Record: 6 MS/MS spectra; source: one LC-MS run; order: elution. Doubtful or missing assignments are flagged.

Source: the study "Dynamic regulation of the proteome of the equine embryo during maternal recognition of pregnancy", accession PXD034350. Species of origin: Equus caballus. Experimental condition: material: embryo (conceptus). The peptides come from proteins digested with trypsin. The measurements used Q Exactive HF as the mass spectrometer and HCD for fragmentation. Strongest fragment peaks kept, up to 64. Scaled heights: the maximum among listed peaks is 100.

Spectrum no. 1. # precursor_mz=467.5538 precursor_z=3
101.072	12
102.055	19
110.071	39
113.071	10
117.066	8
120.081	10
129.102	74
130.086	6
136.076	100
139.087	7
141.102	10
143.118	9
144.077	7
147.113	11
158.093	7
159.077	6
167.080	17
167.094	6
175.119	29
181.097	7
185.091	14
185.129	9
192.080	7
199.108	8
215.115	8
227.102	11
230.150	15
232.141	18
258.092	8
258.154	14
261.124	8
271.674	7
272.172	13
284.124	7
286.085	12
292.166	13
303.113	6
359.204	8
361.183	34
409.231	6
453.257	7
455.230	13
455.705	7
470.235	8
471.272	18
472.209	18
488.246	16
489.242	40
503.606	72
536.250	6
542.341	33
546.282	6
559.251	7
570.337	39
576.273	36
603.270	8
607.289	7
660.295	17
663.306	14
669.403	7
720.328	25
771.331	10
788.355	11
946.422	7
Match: YKYPEGSSQE(+57.02)R
Est. probability: 0.70
Fragment ions: {"136.076": "imm Y", "489.242": "y3", "576.273": "y4", "361.183": "y2", "175.119": "y1", "720.328": "y6", "102.055": "imm E", "663.306": "y5", "292.166": "b2", "455.230": "b3", "101.072": "imm Q", "559.251": "y4-NH3", "181.097": "y2(2+)", "284.124": "int PEG", "158.093": "y1-NH3", "946.422": "y8"}

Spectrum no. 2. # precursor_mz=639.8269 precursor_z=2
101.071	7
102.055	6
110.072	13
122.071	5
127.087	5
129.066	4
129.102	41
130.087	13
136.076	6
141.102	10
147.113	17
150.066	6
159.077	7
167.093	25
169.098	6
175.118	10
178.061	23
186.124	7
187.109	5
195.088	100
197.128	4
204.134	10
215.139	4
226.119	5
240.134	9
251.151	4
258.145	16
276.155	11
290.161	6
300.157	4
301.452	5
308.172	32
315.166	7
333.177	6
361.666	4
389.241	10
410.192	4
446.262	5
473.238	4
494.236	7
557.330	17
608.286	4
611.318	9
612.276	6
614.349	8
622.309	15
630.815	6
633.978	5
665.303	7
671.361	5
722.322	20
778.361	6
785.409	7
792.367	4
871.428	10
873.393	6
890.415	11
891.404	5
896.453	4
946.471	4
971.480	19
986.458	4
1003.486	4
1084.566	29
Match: GHLE(+57.02)NNPALEK
Est. probability: 0.90
PTMs: carbamidomethylation on E4
Calculated monoisotopic mass: 1277.6364 Da
Residues the ladder does not order: none
Fragment ions: {"195.088": "b2", "129.102": "y1-H2O", "308.172": "b3", "1084.566": "y9", "167.093": "a2", "722.322": "b6", "971.480": "y8", "557.330": "y5", "147.113": "y1", "258.145": "y2-H2O", "110.072": "imm H", "130.087": "y1-NH3", "890.415": "b8", "276.155": "y2", "389.241": "y3", "141.102": "int PA-CO", "611.318": "y10(2+)", "494.236": "b4", "785.409": "y7", "630.815": "parent-H2O(2+)", "102.055": "imm E", "169.098": "int PA", "873.393": "b8-NH3", "290.161": "b3-H2O", "361.666": "b6(2+)", "1003.486": "b9", "251.151": "int HL", "300.157": "int LE(+57.02)", "410.192": "b7(2+)", "608.286": "b5"}

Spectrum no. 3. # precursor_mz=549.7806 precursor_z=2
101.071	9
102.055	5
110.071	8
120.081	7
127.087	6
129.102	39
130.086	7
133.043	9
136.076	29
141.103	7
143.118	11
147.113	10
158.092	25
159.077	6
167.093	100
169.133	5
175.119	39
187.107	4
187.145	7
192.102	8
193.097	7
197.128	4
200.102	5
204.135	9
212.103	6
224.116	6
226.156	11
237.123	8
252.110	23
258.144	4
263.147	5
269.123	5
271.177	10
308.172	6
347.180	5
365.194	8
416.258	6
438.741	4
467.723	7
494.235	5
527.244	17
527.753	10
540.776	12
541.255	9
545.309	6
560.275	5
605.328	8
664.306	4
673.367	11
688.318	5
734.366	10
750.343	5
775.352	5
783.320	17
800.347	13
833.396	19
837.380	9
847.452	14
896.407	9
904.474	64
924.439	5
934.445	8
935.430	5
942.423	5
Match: H(+57.02)GIESTLER
Est. probability: 0.70
Other contenders: (+57.02)-HGIESTLER (0.20)
The peaks do not settle the modification site.
Protein match: Eukaryotic translation initiation factor 4 gamma 1 (EIF4G1, F6QYF7)
Fragment ions (best match): {"167.093": "a1", "904.474": "y8", "175.119": "y1", "158.092": "y1-NH3", "252.110": "b2", "847.452": "y7", "540.776": "parent-H2O(2+)", "734.366": "y6", "110.071": "imm H", "365.194": "b3", "605.328": "y5", "224.116": "a2", "924.439": "b8", "102.055": "imm E", "347.180": "b3-H2O", "494.235": "b4", "664.306": "b6-H2O"}

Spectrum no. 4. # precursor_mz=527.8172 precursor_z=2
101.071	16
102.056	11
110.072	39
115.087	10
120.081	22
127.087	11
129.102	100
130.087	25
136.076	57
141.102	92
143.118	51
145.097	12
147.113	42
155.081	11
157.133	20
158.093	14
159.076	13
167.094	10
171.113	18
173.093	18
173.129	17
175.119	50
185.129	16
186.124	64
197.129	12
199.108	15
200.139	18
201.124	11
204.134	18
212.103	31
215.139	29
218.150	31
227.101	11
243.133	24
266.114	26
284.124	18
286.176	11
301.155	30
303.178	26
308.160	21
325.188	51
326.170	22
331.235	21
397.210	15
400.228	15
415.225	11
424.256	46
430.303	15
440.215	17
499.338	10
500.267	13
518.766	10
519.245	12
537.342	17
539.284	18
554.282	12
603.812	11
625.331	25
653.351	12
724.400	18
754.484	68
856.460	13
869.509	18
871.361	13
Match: (+57.02)-KDPNIVIAK
Est. probability: 0.65
Other contenders: K(+57.02)DPNIVIAK (0.25)
The peaks do not settle the modification site.
Fragment ions (best match): {"129.102": "y1-H2O", "754.484": "y7", "186.124": "b1", "325.188": "int PNI", "424.256": "int PNIV", "147.113": "y1", "218.150": "y2", "625.331": "b5", "130.087": "y1-NH3", "331.235": "y3", "869.509": "y8", "284.124": "b2-NH3", "200.139": "y2-H2O", "724.400": "b6", "537.342": "int PNIVI", "440.215": "int DPNI", "430.303": "y4", "201.124": "y2-NH3"}

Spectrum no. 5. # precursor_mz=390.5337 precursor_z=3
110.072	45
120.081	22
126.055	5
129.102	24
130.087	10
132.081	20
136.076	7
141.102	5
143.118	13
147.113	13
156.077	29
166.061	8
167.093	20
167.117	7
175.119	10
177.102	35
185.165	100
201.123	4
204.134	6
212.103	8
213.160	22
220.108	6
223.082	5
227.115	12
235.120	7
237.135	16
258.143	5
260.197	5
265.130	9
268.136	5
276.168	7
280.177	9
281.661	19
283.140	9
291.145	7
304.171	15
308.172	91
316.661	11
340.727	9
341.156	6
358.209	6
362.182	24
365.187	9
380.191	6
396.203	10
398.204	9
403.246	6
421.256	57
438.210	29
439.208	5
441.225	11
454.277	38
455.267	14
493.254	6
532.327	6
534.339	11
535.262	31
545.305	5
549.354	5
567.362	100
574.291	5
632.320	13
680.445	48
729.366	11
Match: (+57.02)-FVHPPPPNAH
Est. probability: 0.45
Other contenders: FVH(+57.02)PPPPNAH (0.25)
The peaks do not settle the modification site.
Fragment ions (best match): {"110.072": "imm H", "177.102": "a1", "535.262": "y5", "156.077": "y1", "438.210": "y4", "120.081": "imm F", "304.171": "b2", "632.320": "y6", "227.115": "y2", "441.225": "b3", "316.661": "y6(2+)", "729.366": "y7", "283.140": "int PNA", "365.187": "y7(2+)", "276.168": "a2", "341.156": "y3", "380.191": "int PPNA", "268.136": "y5(2+)"}

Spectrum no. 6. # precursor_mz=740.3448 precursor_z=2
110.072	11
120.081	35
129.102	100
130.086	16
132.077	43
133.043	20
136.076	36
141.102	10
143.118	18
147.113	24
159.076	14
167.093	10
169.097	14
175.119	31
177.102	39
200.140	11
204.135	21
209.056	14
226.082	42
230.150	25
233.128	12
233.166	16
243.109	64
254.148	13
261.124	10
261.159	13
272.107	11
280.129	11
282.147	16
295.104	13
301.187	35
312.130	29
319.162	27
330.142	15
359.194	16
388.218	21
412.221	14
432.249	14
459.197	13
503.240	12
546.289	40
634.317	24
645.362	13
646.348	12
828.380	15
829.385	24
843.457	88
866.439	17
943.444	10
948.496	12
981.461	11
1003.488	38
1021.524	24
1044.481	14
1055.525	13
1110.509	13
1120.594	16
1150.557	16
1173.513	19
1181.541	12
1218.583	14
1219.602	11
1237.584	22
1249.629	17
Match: NQSFC(+57.02)PTVNLD(+57.02)K
Est. probability: 0.75
Fragment ions: {"129.102": "y1-H2O", "843.457": "y7", "243.109": "b2", "226.082": "b2-NH3", "546.289": "y4", "1003.488": "y8", "120.081": "imm F", "312.130": "b3-H2O", "319.162": "y2", "147.113": "y1", "1237.584": "y10", "133.043": "imm C(cam)", "130.086": "y1-NH3", "1150.557": "y9", "330.142": "b3", "412.221": "int PTVN", "432.249": "y3", "645.362": "y5", "459.197": "b4-H2O"}